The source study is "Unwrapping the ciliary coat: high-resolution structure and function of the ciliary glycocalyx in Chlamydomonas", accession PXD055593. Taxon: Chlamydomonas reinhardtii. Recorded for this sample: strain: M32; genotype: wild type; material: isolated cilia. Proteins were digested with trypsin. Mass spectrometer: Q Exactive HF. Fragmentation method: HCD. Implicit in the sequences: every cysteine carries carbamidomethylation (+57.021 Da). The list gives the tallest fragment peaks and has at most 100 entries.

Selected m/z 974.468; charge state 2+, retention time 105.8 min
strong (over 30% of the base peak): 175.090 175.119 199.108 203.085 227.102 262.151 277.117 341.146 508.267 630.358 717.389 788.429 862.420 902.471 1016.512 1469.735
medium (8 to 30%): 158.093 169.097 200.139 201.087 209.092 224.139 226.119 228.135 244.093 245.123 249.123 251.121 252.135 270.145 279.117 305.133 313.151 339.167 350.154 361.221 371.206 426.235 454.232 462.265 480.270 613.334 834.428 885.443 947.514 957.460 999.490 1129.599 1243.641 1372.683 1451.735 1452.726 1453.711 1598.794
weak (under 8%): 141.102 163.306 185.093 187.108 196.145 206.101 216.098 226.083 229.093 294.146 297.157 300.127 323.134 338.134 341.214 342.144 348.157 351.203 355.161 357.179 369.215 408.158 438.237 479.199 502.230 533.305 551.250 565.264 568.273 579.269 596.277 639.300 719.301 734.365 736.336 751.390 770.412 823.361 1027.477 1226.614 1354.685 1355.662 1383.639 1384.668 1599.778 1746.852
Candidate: AMFEPENLNNASPATVSR
Posterior probability: 0.99
Mods: none | Formula: C82H130N24O29S | Calculated monoisotopic mass: 1946.9156 Da | Share of listed intensity explained: 77% | Backbone bonds with an ion: 16 of 17 | Precursor neutral mass: 1946.921 Da | Stretches of unproven order: A1-M2
Fragment matches: 175.119 (y1), 262.151 (y2), 361.221 (y3), 462.265 (y4), 533.305 (y5), 630.358 (y6), 717.389 (y7), 788.429 (y8), 902.471 (y9), 1016.512 (y10), 1129.599 (y11), 1243.641 (y12), 1372.683 (y13), 1469.735 (y14), 203.085 (b2), 350.154 (b3), 479.199 (b4), 158.093 (y1-NH3), 245.123 (y2-NH3), 613.334 (y6-NH3), 770.412 (y8-H2O), 885.443 (y9-NH3), 999.490 (y10-NH3), 1226.614 (y12-NH3), 1354.685 (y13-H2O), 1355.662 (y13-NH3), 1451.735 (y14-H2O), 175.090 (a2), 141.102 (int(PA-CO)), 169.097 (int(PA)), 185.093 (int(SP)), 187.108 (int(VS)), 199.108 (int(EP-CO)), 200.139 (int(NL-CO)), 209.092 (int(EP-H2O)), 216.098 (int(EN-CO)), 226.083 (int(EN-H2O)), 227.102 (int(EP)), 228.135 (int(NL)), 229.093 (int(NN)), 244.093 (int(EN)), 249.123 (int(FE-CO)), 251.121 (int(MF-CO)), 252.135 (int(PAT-H2O)), 270.145 (int(PAT)), 277.117 (int(FE)), 279.117 (int(MF)), 323.134 (int(PEN-H2O)), 339.167 (int(ENL-H2O)), 341.146 (int(PEN)), 357.179 (int(ENL)), 369.215 (int(PATV)), 408.158 (int(MFE)), 454.232 (int(PENL)), 568.273 (int(PENLN))